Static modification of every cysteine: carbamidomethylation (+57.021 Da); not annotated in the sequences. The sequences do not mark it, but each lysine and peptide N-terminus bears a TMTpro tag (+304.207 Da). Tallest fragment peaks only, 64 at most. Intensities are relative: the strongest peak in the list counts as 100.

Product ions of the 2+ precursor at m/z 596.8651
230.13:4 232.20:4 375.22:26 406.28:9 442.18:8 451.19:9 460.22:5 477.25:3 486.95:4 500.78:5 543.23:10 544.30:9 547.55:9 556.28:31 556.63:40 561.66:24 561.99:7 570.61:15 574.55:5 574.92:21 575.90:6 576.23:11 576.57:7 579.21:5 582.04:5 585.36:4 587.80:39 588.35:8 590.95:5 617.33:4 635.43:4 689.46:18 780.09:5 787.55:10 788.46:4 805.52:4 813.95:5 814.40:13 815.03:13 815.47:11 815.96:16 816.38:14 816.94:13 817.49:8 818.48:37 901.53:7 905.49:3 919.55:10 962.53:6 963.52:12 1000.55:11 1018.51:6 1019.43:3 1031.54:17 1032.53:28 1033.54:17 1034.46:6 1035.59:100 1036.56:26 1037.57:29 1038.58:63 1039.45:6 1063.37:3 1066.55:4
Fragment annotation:
375.22 y3+ +TVR
617.33 y5+ +LE
787.55 y7+ +AV
406.28 b1+ +T
477.25 b2+ +A
576.23 b3+ +V
689.46 b4+ +L
818.48 b5+ +E
919.55 b6+ +T
1018.51 b7+ +V
901.53 b6-H2O+
1000.55 b7-H2O+
587.80 prec-H2O++
788.46 y7+ isotope
1019.43 b7+ isotope
Proposed sequence: TAVLETVR - almost certain
Formula: C46[13C]7H94N12[15N]2O16; Mass error: +0.7 ppm; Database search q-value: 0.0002; Protein: Mycothiol-dependent maleylpyruvate isomerase metal-binding domain-containing protein (KY5_6709c, A0A291QJM1); Location: 9-16

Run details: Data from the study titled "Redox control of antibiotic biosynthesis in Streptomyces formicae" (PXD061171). The sample is from Streptomyces formicae. The enzyme used for digestion was trypsin. Instrument used: Orbitrap Eclipse. Fragmentation used: CID. Fragment masses are of low resolution, good to about 0.5 m/z.